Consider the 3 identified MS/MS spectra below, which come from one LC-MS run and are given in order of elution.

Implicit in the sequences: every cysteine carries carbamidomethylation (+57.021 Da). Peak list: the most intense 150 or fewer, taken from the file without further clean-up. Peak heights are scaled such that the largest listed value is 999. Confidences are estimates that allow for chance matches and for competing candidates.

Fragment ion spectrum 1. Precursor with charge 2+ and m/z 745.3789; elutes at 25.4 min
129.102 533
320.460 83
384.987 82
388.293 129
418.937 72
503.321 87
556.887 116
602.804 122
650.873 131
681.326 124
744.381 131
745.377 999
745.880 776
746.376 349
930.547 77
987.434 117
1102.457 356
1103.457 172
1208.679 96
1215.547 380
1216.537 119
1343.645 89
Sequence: AVDAERETDDLKK
Conf.: fairly high
What each peak is:
- y1-H2O, 129.102
- y3, 388.293
- y4, 503.321
- y10^2, 602.804
- precursor^2, 745.377
- precursor^2 13C, 745.880
- precursor^2 13C2, 746.376
- b9, 987.434
- b10, 1102.457
- b10 13C, 1103.457
- b11, 1215.547
- b12, 1343.645

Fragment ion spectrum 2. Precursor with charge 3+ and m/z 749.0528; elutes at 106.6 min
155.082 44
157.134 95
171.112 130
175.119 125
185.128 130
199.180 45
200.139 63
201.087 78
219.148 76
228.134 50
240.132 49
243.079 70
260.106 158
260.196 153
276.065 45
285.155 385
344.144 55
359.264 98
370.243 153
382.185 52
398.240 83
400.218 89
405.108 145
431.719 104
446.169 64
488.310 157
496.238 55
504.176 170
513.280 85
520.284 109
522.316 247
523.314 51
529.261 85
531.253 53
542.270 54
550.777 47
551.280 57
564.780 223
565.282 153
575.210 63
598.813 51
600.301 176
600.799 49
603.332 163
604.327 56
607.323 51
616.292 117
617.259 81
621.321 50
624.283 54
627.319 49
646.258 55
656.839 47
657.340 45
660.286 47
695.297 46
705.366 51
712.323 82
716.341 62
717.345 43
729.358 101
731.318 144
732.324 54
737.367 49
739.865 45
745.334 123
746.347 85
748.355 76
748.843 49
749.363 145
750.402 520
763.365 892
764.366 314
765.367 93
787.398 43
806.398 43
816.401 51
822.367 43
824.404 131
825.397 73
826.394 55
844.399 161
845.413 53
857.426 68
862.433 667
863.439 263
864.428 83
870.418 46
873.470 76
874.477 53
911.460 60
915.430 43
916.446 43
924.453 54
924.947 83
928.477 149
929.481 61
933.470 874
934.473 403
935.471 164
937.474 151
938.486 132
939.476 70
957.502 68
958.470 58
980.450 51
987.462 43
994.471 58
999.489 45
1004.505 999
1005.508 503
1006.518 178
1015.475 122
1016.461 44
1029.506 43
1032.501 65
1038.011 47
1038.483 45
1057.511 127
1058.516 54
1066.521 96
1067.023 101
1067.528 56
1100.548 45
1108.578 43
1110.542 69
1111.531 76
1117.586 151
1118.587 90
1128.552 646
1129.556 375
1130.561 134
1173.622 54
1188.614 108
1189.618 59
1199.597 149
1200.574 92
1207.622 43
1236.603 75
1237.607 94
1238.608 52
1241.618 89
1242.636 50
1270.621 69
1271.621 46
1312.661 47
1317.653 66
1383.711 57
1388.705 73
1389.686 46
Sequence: LGNLDSEKAEAIAAVCDEVLK
Conf.: high
What each peak is:
- internal AI-CO, 157.134
- b2, 171.112
- internal AI, 185.128
- internal KA, 200.139
- internal AE, 201.087
- internal NL, 228.134
- internal VC, 260.106
- y2, 260.196
- internal CD, 276.065
- b3, 285.155
- internal DEV, 344.144
- y3, 359.264
- a4, 370.243
- y6^2, 382.185
- b4, 398.240
- internal KAEA, 400.218
- internal CDE, 405.108
- y7^2, 431.719
- internal AVCD, 446.169
- y4, 488.310
- b5-NH3, 496.238
- internal VCDE, 504.176
- b10^2, 529.261
- y10-NH3^2, 550.777
- y10-NH3^2 13C, 551.280
- b11^2, 564.780
- b11^2 13C, 565.282
- b6, 600.301
- y5, 603.332
- b12^2, 621.321
- b13^2, 656.839
- b13^2 13C, 657.340
- b7-NH3, 712.323
- y6-NH3, 746.347
- y6, 763.365
- y6 13C, 764.366
- y6 13C2, 765.367
- y7-NH3, 845.413
- b8, 857.426
- y7, 862.433
- y7 13C, 863.439
- b17-H2O^2, 870.418
- y8-NH3, 916.446
- y17^2, 924.453
- y17^2 13C, 924.947
- b9, 928.477
- b9 13C, 929.481
- y8, 933.470
- y8 13C, 934.473
- y8 13C2, 935.471
- y9, 1004.505
- y9 13C, 1005.508
- y9 13C2, 1006.518
- y19-NH3^2, 1029.506
- y19^2, 1038.011
- b10, 1057.511
- b10 13C, 1058.516
- y20^2, 1066.521
- y20^2 13C, 1067.023
- y20^2 13C2, 1067.528
- y10-NH3, 1100.548
- b11-H2O, 1110.542
- b11-NH3, 1111.531
- y10, 1117.586
- y10 13C, 1118.587
- b11, 1128.552
- b11 13C, 1129.556
- b11 13C2, 1130.561
- y11, 1188.614
- y11 13C, 1189.618
- b12, 1241.618
- b13, 1312.661
- y12, 1317.653
- b14, 1383.711
- y13, 1388.705

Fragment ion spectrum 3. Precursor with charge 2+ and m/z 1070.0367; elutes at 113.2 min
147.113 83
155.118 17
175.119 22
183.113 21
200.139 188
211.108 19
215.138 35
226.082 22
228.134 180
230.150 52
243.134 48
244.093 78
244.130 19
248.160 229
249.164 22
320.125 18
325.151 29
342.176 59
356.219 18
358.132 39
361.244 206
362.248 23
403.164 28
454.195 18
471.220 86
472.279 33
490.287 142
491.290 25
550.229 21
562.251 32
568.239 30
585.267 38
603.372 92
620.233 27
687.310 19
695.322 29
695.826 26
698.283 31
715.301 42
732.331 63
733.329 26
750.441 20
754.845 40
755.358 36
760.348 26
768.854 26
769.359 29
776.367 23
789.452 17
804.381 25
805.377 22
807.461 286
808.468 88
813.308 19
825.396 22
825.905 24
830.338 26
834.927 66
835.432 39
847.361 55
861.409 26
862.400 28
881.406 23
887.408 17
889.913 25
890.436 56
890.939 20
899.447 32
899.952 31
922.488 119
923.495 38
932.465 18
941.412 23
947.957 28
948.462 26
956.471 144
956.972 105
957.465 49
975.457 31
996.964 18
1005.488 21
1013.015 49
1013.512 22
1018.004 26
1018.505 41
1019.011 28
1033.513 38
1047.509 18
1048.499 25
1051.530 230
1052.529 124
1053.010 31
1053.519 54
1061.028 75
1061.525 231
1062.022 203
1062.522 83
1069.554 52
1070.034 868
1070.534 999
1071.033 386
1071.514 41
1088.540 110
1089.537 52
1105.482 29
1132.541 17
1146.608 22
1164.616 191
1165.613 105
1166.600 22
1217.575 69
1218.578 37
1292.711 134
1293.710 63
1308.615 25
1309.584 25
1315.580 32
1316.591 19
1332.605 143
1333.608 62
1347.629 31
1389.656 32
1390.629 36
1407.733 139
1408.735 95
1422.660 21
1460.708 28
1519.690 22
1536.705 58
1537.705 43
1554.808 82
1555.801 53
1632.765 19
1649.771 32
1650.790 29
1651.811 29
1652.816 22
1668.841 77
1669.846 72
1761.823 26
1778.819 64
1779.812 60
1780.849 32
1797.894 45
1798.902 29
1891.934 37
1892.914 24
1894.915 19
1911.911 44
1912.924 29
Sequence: NLNENFDKIEDGFLELTK
Conf.: high
What each peak is:
- y1, 147.113
- a2, 200.139
- b2-NH3, 211.108
- internal LT, 215.138
- internal NE-H2O, 226.082
- b2, 228.134
- y2-H2O, 230.150
- internal IE, 243.134
- internal NE, 244.093
- internal DK, 244.130
- y2, 248.160
- y2 13C, 249.164
- internal DGF, 320.125
- b3-NH3, 325.151
- b3, 342.176
- internal LEL, 356.219
- y3, 361.244
- y3 13C, 362.248
- b4-NH3, 454.195
- b4, 471.220
- y4-H2O, 472.279
- y4, 490.287
- y4 13C, 491.290
- b5-NH3, 568.239
- b5, 585.267
- y5, 603.372
- b12^2, 695.322
- b12^2 13C, 695.826
- b6-NH3, 715.301
- b6, 732.331
- b6 13C, 733.329
- y6, 750.441
- b13-NH3^2, 760.348
- b13^2, 768.854
- b13^2 13C, 769.359
- y7-H2O, 789.452
- y7, 807.461
- y7 13C, 808.468
- b14^2, 825.396
- b7-NH3, 830.338
- y14^2, 834.927
- y14^2 13C, 835.432
- b7, 847.361
- b15-NH3^2, 881.406
- b15^2, 889.913
- y15-H2O^2, 890.436
- y15-H2O^2 13C, 890.939
- y15^2, 899.447
- y15^2 13C, 899.952
- y8, 922.488
- y8 13C, 923.495
- y16-NH3^2, 947.957
- y16-NH3^2 13C, 948.462
- y16^2, 956.471
- y16^2 13C, 956.972
- b8, 975.457
- y17^2, 1013.015
- y17^2 13C, 1013.512
- y9-H2O, 1033.513
- y9, 1051.530
- y9 13C, 1052.529
- precursor-H2O^2, 1061.028
- precursor-NH3^2, 1061.525
- precursor-NH3^2 13C, 1062.022
- precursor-NH3^2 13C2, 1062.522
- precursor^2, 1070.034
- precursor^2 13C, 1070.534
- precursor^2 13C2, 1071.033
- b9, 1088.540
- b9 13C, 1089.537
- y10-H2O, 1146.608
- y10, 1164.616
- y10 13C, 1165.613
- b10, 1217.575
- b10 13C, 1218.578
- y11, 1292.711
- y11 13C, 1293.710
- b11-NH3, 1315.580
- b11-NH3 13C, 1316.591
- b11, 1332.605
- b11 13C, 1333.608
- y12, 1407.733
- y12 13C, 1408.735
- b13, 1536.705
- b13 13C, 1537.705
- y13, 1554.808
- y13 13C, 1555.801
- b14-NH3, 1632.765
- b14, 1649.771
- y14, 1668.841
- y14 13C, 1669.846
- b15, 1778.819
- b15 13C, 1779.812
- y15-NH3, 1780.849
- y15, 1797.894
- y15 13C, 1798.902
- y16-NH3, 1894.915
- y16, 1911.911
- y16 13C, 1912.924

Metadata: Sample source (organism): Bacillus atrophaeus ATCC 9372. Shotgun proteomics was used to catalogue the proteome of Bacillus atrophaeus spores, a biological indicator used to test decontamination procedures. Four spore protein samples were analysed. The sample: strain: ATCC 9372; material: spores; extract: SDS-PAGE single band, trypsin digest. The protease used was trypsin. The instrument was Q Exactive HF.